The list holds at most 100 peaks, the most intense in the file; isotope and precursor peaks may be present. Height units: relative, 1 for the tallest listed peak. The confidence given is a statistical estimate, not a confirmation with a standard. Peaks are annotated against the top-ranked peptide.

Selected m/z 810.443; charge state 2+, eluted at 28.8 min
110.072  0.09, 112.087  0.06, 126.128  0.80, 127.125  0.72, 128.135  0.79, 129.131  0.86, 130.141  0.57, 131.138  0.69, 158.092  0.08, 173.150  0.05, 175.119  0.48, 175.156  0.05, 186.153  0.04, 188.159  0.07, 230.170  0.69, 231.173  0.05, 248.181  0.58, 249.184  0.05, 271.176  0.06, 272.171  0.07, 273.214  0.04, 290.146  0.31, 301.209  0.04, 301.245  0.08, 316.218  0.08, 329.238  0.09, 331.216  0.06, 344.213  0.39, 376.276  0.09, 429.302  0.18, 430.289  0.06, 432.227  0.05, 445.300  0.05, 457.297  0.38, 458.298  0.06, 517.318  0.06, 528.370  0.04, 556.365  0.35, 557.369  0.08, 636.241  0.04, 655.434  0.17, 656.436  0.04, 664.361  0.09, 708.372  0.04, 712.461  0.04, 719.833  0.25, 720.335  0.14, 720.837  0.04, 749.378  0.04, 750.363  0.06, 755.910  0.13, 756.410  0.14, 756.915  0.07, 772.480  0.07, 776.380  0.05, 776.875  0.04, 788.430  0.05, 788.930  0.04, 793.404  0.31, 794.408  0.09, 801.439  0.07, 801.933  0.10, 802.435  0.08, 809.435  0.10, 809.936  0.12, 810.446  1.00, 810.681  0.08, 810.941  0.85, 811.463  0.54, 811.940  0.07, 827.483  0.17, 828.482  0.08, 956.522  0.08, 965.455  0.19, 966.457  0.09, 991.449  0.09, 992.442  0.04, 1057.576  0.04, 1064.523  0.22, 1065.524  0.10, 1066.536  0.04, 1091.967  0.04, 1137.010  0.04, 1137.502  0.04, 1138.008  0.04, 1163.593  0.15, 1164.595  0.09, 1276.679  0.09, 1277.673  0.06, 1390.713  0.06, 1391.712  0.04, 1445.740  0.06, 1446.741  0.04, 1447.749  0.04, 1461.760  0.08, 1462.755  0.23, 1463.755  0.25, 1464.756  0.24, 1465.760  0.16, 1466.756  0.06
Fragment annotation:
y1 +R	175.119
y6	664.361
y7 +E	793.404
y9 +GD	965.455
y10 +V	1064.523
y11 +V	1163.593
y12 +L	1276.679
b1 +[TMT6plex]-N	344.213
b2 +L	457.297
b3 +V	556.365
b4 +V	655.434
b5 +G	712.461
b6 +D	827.483
b7 +E	956.522
b8 +T	1057.576
y1-NH3	158.092
y2-NH3	271.176
y7-NH3	776.380
a1	316.218
a2	429.302
a3	528.370
prec-H2O++	801.439
prec-NH3++	801.933
prec++	810.446
imm R-NH3	112.087
intact tag	230.170
tag reporter	126.128
tag reporter	127.125
tag reporter	128.135
tag reporter	129.131
tag reporter	130.141
tag reporter	131.138
intact tag isotope	231.173
b2 isotope	458.298
b3 isotope	557.369
b4 isotope	656.436
y7 isotope	794.408
prec-NH3++ isotope	802.435
prec++ isotope	810.941
b6 isotope	828.482
y9 isotope	966.457
y10 isotope	1065.524
y10 2nd isotope	1066.536
y11 isotope	1164.595
y12 isotope	1277.673
What it could be:
#1 [TMT6plex]-NLVVGDETTSSLR [0.99]
Mods: a TMT 6/10/11-plex tag on the N-terminus
Elemental formula: C65[13C]4H119N18[15N]O25
Backbone bonds with an ion: 9 of 12
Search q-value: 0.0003
Source protein: Collagen alpha-1(XIV) chain (COL14A1, Q05707)
Observed mass: 1618.871 Da
Order not fixed by the main ion series: T9-L12

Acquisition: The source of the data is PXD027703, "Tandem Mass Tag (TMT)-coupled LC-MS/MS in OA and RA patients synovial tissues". Source species: Homo sapiens. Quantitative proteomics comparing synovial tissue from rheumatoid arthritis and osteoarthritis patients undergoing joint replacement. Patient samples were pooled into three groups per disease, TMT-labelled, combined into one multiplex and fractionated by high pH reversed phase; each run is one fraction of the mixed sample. Sample conditions: run type: fraction series; material: synovial tissue; mixed groups: rheumatoid arthritis pools and osteoarthritis pools; extract: high pH reversed-phase peptide fraction. Peptides were generated by digestion with trypsin. Note that the data were acquired on Q Exactive with HCD fragmentation.